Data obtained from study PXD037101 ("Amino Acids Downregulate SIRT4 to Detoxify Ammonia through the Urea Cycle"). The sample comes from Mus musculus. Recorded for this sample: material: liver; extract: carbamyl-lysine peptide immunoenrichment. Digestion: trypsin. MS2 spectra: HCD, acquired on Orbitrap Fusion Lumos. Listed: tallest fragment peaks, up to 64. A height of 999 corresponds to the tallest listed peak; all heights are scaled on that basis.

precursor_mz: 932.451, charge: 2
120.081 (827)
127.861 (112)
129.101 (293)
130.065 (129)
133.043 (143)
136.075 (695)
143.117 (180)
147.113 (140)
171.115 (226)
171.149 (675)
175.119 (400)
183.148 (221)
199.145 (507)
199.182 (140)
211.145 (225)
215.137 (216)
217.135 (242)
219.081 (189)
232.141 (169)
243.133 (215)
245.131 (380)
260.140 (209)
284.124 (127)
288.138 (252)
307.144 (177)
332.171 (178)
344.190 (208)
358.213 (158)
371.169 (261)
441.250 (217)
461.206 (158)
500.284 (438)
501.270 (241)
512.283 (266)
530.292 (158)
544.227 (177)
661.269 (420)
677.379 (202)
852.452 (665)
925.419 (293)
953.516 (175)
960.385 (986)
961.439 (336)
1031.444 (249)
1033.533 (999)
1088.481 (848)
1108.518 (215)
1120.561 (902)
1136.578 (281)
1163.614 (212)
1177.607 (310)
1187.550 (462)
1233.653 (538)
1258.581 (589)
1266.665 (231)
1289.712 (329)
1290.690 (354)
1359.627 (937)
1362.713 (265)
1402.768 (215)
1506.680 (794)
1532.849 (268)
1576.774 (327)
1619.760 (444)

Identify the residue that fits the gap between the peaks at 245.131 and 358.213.
The gap amounts to 113.082; the matching residue is leucine or isoleucine (L/I) at residue mass 113.084.

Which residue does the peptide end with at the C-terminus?
That is arginine (R).

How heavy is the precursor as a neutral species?
First m/z − 1.00728, then × 2: 1862.887 Da.

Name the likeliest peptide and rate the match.
FPLFTAVYQIC[+57.0215]YEGR
Confidence: probable
Runners-up: none

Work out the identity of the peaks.
120.08 → immonium F
133.04 → immonium C(cam)
136.08 → immonium Y
175.12 → y1
217.14 → a2
232.14 → y2
245.13 → b2
358.21 → b3
677.38 → b6
925.42 → y7
1088.48 → y8
1163.61 → b10-NH3
1187.55 → y9
1258.58 → y10
1359.63 → y11
1506.68 → y12
1619.76 → y13